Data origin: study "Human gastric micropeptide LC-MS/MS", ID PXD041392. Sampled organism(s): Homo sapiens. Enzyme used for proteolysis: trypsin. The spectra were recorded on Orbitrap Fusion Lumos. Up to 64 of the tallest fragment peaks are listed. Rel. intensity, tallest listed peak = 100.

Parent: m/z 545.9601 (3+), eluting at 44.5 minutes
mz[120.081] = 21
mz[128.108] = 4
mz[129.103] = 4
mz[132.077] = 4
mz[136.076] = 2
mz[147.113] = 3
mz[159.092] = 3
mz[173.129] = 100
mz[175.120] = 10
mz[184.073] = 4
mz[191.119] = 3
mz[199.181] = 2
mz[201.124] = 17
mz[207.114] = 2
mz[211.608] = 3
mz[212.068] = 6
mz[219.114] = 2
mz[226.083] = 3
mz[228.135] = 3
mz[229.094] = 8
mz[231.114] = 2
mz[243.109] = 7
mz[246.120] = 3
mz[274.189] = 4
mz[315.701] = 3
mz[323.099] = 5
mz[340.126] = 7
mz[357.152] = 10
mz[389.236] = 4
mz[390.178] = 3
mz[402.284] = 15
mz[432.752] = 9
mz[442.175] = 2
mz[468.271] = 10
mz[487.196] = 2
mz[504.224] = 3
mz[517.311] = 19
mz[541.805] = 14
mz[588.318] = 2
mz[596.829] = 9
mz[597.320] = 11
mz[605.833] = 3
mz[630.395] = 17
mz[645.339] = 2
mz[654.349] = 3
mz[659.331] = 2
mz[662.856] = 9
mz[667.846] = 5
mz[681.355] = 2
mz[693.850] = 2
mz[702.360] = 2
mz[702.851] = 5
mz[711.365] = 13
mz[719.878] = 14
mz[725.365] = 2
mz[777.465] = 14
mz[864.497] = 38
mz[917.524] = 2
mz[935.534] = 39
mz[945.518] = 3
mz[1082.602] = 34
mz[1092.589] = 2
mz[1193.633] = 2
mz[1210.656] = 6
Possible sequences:
#1 ISQKEDASEFQILK (very weak, 35%)
Measured neutral mass: 1634.858 Da
What each peak is:
m/z 120.081: immonium F
m/z 129.103: y1-H2O
m/z 147.113: y1
m/z 173.129: a2
m/z 201.124: b2
m/z 389.236: y6++
m/z 432.752: y7++
m/z 468.271: y8++
m/z 654.349: y11++
m/z 777.465: y6
m/z 864.497: y7
m/z 917.524: y8-H2O
m/z 935.534: y8